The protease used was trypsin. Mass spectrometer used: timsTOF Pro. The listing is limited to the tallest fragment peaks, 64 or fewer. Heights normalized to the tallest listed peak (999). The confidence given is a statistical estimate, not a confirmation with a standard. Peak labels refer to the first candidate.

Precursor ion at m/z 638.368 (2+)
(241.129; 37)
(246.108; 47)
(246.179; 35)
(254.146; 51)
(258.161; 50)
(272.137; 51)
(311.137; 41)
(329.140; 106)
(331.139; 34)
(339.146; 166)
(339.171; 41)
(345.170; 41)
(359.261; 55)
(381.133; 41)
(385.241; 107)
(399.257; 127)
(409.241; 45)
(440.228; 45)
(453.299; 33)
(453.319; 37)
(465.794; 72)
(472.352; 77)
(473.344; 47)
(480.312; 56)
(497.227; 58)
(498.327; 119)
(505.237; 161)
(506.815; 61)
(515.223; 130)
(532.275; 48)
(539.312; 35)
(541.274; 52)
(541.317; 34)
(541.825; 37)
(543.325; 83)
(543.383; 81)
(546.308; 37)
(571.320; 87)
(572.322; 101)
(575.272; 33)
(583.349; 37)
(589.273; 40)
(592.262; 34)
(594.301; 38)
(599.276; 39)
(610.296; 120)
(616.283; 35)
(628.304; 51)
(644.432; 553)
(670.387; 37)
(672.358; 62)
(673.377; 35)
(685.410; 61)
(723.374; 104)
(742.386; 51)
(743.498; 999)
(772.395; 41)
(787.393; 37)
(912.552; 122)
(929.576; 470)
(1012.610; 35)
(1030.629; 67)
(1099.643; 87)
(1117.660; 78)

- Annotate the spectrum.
  y2 +VK (246.179), y3 +I (359.261), y4 +L (472.352), y5 +A (543.383), y6 +T (644.432), y7 +V (743.498), y8 +W (929.576), y9 +T (1030.629), y10 +S (1117.660), b3 +SAS (246.108), y8-NH3 (912.552), y9-H2O (1012.610), y9-H2O^2 (506.815), y10-H2O (1099.643), b4-H2O (329.140), b5-H2O (515.223), int VTAL (385.241), int TALI (399.257)

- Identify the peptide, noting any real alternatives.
  SASTWVTALIVK
How sure: 0.99

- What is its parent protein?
  Complement C5-like (LOC113080098, A0A6P6NIZ7, Carassius auratus), residues 1085 to 1096 (shared; other genes: 9).